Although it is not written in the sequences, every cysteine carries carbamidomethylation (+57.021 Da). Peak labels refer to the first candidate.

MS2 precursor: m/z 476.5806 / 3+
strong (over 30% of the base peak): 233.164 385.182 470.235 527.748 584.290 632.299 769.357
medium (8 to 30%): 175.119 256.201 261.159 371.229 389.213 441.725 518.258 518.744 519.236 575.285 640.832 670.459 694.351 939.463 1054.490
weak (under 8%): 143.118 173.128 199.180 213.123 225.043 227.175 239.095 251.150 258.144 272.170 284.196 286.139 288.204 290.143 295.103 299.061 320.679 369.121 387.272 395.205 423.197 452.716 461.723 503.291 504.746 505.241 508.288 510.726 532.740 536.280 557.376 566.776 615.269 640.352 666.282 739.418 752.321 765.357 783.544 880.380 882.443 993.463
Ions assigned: y(1) = 175.119, int. LL-CO = 199.180, int. LL = 227.175, a(2) = 233.164, int. LH = 251.150, b(2) = 261.159, int. LDG = 286.139, y(2) = 290.143, y(6)^2 = 385.182, y(3) = 389.213, int. DGLH = 423.197, y(7)^2 = 441.725, y(8)-NH3^2 = 461.723, y(8)^2 = 470.235, y(4) = 518.258, y(9)-H2O^2 = 518.744, y(9)-NH3^2 = 519.236, y(9)^2 = 527.748, y(10)-H2O^2 = 575.285, y(10)^2 = 584.290, y(5)-NH3 = 615.269, y(5) = 632.299, y(11)^2 = 640.832, y(6) = 769.357, y(7) = 882.443, y(8) = 939.463, y(9) = 1054.490
Assignment: FLLDGLHNEVN[+0.9840]R (high)
Modifications: deamidation on N11
Calculated monoisotopic mass: 1426.7205 Da
Precursor error: -0.4 ppm
Share of listed intensity explained: 79%
Bonds covered: 11 of 11
Protein: Ubiquitin carboxyl-terminal hydrolase 2 (USP2, O75604)
Position in protein: 364-375
Order not fixed by the main ion series: none

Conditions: Sample source (organism): Homo sapiens. Protease: trypsin. Tandem mass spectra were obtained by HCD.